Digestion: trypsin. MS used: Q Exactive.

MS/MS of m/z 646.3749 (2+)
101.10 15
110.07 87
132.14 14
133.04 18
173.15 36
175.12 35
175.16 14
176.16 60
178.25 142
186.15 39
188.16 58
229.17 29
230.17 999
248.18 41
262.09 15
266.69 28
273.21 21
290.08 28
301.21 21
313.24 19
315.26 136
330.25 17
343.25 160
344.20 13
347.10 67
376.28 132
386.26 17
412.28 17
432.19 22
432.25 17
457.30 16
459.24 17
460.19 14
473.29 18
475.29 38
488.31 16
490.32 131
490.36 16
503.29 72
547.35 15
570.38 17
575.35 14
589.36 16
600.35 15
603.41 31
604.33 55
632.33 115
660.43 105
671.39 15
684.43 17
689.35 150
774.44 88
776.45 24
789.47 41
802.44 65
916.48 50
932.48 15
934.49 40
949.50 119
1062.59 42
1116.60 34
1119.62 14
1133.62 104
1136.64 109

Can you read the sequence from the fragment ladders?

The precursor's neutral mass is 1290.735 Da, given m/z 646.3749 and charge 2+.

In the y series, reading runs from the C-terminus and begins at water plus a proton (19.018):
y1 376.28: +357.26 = K(+229.16)
y2 490.32: +114.04 = N
y3 603.41: +113.09 = L/I
y4 660.43: +57.02 = G
y5 789.47: +129.04 = E
y6 949.50: +160.03 = C(+57.02)
Last y -> MH+ (whole peptide): 342.24 = L/I with the terminal +229.16

b ladder from the N-terminus, baseline proton = 1.007:
b1 343.25: +342.24 = L/I with the terminal +229.16
b2 503.29: +160.04 = C(+57.02)
b3 632.33: +129.04 = E
b4 689.35: +57.02 = G
b5 802.44: +113.09 = L/I
b6 916.48: +114.04 = N
MH+ minus water minus the last b ion: 357.25 = K(+229.16)

The matching sequence is [TMT6plex]-IC[Carbamidomethyl]EGINK[TMT6plex], which has a calculated mass of 1290.737 Da. The ladders do not distinguish L from I.

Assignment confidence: 99%
Explained peaks:
imm. C(cam)	133.04
intact tag	230.17
a1	315.26
b1	343.25
internal-C[Carbamidomethyl]EG	347.10
y1	376.28
internal-C[Carbamidomethyl]EGI	460.19
y2-NH3	473.29
a2	475.29
y2	490.32
b2	503.29
y3	603.41
a3	604.33
b3	632.33
y4	660.43
b4	689.35
a5	774.44
y5	789.47
b5	802.44
b6	916.48
y6	949.50